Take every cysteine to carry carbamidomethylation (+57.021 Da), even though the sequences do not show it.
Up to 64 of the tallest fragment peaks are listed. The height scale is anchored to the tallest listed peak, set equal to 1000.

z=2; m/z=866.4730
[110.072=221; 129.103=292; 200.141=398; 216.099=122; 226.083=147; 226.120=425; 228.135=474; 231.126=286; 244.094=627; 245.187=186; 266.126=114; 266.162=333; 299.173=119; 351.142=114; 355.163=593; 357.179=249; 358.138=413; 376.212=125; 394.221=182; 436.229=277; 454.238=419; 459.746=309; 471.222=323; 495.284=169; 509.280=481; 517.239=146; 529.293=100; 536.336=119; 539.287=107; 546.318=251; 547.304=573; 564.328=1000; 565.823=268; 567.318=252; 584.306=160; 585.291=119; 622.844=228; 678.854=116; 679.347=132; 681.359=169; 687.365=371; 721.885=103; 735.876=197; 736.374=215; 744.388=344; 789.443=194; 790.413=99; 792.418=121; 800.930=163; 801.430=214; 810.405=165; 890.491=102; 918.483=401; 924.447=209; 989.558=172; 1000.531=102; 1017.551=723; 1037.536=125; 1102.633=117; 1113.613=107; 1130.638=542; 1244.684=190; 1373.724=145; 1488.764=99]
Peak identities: 564.328 is b(5); 1017.551 is b(9); 244.094 is int NE; 355.163 is int PQE; 547.304 is b(5)-NH3; 1130.638 is b(10); 509.280 is b(9)(2+); 228.135 is int LN; 226.120 is int PQ; 454.238 is int PQEV; 358.138 is int NEN; 918.483 is b(8); 200.141 is int LN-CO; 687.365 is b(12)(2+); 744.388 is b(13)(2+); 266.162 is b(2); 471.222 is int LNEN; 459.746 is b(8)(2+); 436.229 is int HQGL; 565.823 is b(10)(2+); 567.318 is int PQEVL; 546.318 is b(5)-H2O; 357.179 is int QEV; 622.844 is b(11)(2+); 110.072 is immonium H; 736.374 is b(13)-NH3(2+) iso1; 801.430 is b(14)(2+) iso1; 735.876 is b(13)-NH3(2+); 789.443 is b(7); 1244.684 is b(11); 245.187 is y(2); 394.221 is b(3); 989.558 is a(9); 681.359 is int PQEVLN; 800.930 is b(14)(2+); 584.306 is y(5)-H2O; 226.083 is int NE-H2O; 1373.724 is b(12); 679.347 is b(12)-NH3(2+) iso1; 376.212 is b(3)-H2O; 216.099 is int NE-CO; 792.418 is b(14)-NH3(2+); 585.291 is y(5)-NH3; 536.336 is a(5); 299.173 is int QGL; 1102.633 is a(10); 678.854 is b(12)-NH3(2+); 266.126 is int HQ; 1113.613 is b(10)-NH3; 890.491 is a(8); 1000.531 is b(9)-NH3
Suggested sequence: KHQGLPQEVLNENLL [99%]
Modified residues: none | Molecular formula: C76H126N22O24 | Precursor mass error: -0.0 ppm | Backbone bonds with an ion: 11 of 14 | Protein: Alpha-S1-casein (CSN1S1, P02662) | Location: 22-36 | Measured neutral mass: 1730.931 Da | Order not fixed by the main ion series: K1-H2, G4-L5, P6-Q7

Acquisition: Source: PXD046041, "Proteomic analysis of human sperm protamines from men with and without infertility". This one is from Homo sapiens. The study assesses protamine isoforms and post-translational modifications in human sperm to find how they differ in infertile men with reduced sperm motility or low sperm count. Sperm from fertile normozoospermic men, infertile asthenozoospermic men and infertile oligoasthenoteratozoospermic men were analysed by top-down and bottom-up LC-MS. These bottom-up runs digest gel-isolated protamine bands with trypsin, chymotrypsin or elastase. The sample: material: sperm; extract: acid-extracted protamines, gel bands of protamine 1 and 2. Cleaved with chymotrypsin. The experiment used Orbitrap Fusion Lumos as its mass spectrometer.